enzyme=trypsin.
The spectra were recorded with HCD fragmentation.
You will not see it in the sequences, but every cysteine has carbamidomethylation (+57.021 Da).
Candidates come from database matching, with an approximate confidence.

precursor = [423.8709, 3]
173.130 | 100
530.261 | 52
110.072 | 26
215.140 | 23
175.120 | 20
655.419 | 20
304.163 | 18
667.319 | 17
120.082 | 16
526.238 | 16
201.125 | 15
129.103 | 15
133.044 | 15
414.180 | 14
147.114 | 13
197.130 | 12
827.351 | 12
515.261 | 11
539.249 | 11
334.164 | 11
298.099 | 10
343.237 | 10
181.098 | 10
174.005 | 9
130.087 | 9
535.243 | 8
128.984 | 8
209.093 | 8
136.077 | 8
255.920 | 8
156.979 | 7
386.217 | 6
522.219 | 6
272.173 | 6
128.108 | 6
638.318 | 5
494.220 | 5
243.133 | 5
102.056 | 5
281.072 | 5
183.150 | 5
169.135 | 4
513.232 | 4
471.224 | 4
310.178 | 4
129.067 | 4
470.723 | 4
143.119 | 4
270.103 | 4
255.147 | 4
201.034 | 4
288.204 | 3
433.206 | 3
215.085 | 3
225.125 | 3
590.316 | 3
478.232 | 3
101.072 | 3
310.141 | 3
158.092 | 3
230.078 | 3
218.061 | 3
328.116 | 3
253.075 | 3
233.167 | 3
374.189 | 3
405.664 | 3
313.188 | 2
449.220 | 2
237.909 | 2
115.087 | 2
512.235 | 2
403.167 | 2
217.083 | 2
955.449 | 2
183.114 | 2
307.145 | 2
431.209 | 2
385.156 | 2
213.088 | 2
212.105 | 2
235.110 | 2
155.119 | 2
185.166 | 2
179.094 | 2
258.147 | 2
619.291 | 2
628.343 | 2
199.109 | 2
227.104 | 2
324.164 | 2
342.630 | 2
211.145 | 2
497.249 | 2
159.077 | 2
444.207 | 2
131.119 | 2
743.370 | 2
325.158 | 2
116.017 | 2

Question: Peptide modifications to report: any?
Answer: Yes, modified as follows: deamidation on Q8.

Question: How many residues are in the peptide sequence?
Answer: Length: 10 residues.

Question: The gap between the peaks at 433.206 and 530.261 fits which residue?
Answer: Between the peaks lies a gap of 97.055, matching proline (P), for which the residue mass is 97.053.

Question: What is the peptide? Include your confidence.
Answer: {"SLEICHPQ[+0.9840]ER": "99%"}

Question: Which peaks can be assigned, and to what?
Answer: 175.12 [y1]; 304.16 [y2]; 433.21 [y3]; 530.26 [y4]; 667.32 [y5]; 334.16 [y5^2+]; 827.35 [y6]; 414.18 [y6^2+]; 470.72 [y7^2+]; 535.24 [y8^2+]; 201.13 [b2]; 158.09 [y1-NH3]; 513.23 [y4-NH3]; 325.16 [y5-H2O^2+]; 405.66 [y6-NH3^2+]; 526.24 [y8-H2O^2+]; 183.11 [b2-H2O]; 173.13 [a2]; 199.11 [int. PQ[+0.9840]-CO]; 215.14 [int. LE-CO]; 225.13 [int. LE-H2O]; 227.10 [int. PQ[+0.9840]]; 243.13 [int. LE]; 270.10 [int. CH-CO]; 298.10 [int. CH]; 385.16 [int. EIC-H2O]; 403.17 [int. EIC]; 102.06 [imm. E]; 110.07 [imm. H]; 133.04 [imm. C(cam)]; 471.22 [y7^2+ M+1]

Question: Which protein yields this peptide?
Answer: Acyl-coenzyme A thioesterase 9, mitochondrial (ACOT9, Q9Y305), residues 295 to 304.

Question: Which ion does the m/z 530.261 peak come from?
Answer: m/z 530.261 is identified as y4, representing the last 4 residues (PQER), charge 1+.